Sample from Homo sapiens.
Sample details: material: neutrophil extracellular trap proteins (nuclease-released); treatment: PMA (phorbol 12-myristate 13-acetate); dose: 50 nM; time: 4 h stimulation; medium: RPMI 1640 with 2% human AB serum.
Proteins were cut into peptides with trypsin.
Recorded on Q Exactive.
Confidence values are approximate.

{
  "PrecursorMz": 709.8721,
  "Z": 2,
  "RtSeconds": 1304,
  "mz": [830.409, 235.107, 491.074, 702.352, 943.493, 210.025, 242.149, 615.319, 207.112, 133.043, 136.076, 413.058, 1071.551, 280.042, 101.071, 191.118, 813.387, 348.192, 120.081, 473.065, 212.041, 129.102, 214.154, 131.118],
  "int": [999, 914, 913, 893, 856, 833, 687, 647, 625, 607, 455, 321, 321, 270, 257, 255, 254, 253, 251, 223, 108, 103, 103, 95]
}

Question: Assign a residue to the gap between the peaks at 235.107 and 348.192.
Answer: With a residue mass of 113.084, leucine or isoleucine (L/I) matches the gap of 113.085.

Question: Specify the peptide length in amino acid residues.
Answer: Its length is 13 residues.

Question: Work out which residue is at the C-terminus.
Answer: R, arginine.

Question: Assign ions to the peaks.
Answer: 615.319 (y6), 702.352 (y7), 830.409 (y8), 943.493 (y9), 1071.551 (y10), 235.107 (b2), 348.192 (b3), 813.387 (y8-NH3), 207.112 (a2), 214.154 (int LQ-CO), 242.149 (int LQ), 101.071 (imm(Q)), 136.076 (imm(Y))

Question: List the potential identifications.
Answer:
1. AYLQIQSPAGQSR (0.99)

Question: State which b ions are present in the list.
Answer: b2 and b3.